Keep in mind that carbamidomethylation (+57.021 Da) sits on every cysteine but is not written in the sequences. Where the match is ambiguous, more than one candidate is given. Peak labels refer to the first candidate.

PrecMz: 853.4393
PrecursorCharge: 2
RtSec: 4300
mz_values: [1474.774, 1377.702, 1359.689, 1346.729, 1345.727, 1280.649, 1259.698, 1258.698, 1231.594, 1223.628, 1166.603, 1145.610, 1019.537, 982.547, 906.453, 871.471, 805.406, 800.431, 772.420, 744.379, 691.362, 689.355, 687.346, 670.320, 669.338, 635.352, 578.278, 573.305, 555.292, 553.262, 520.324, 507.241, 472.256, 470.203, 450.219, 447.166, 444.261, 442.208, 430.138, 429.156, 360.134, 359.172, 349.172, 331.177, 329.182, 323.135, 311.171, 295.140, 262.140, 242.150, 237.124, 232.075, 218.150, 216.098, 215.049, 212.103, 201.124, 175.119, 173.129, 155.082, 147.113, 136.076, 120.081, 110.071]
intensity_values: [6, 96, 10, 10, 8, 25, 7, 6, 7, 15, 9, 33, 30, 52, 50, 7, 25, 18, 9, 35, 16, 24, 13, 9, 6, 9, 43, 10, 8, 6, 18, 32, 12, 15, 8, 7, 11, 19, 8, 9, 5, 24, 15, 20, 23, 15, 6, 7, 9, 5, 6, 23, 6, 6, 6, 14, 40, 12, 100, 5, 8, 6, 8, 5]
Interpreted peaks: [(147.113, "y1 +K"), (262.140, "y2 +D"), (349.172, "y3 +S"), (450.219, "y4 +T"), (507.241, "y5 +G"), (578.278, "y6 +A"), (691.362, "y7 +I"), (805.406, "y8 +N"), (906.453, "y9 +T"), (1019.537, "y10 +L"), (1166.603, "y11 +F"), (1223.628, "y12 +G"), (1280.649, "y13 +G"), (1377.702, "y14 +P"), (689.355, "y14^2+"), (201.124, "b2 +SI"), (329.182, "b3 +Q"), (687.346, "b7"), (800.431, "b8 +L"), (1359.689, "y14-H2O"), (744.379, "y15-H2O^2+"), (311.171, "b3-H2O"), (669.338, "b7-H2O"), (670.320, "b7-NH3"), (173.129, "a2"), (155.082, "int. PG"), (212.103, "int. PGG"), (216.098, "int. TN"), (242.150, "int. IQ"), (359.172, "int. PGGF"), (472.256, "int. PGGFL"), (573.305, "int. PGGFLT"), (120.081, "immonium F")]
Rank 1: SIQPGGFLTNIAGTSDK [0.99]
Chemical formula: C74H120N20O26
Intensity explained: 67%
Cleavages seen: 15 of 16
Source protein: 17-beta-hydroxysteroid dehydrogenase type 2 (HSD17B2, P37059)
Residues: 259-275
Measured neutral mass: 1704.864 Da
Order taken from the database: S1-I2

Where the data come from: Species of origin: Homo sapiens. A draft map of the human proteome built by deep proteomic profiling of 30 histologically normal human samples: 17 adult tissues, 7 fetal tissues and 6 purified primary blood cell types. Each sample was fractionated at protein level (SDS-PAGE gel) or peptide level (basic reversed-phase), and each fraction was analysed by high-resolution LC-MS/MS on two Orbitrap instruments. Sample details: clinical group: histologically normal; time: fetal; material: placenta; extract: basic reversed-phase peptide fractionation; method: basic reversed-phase fractionation, LTQ Orbitrap Elite; fraction: 13. Fragmentation was done with HCD.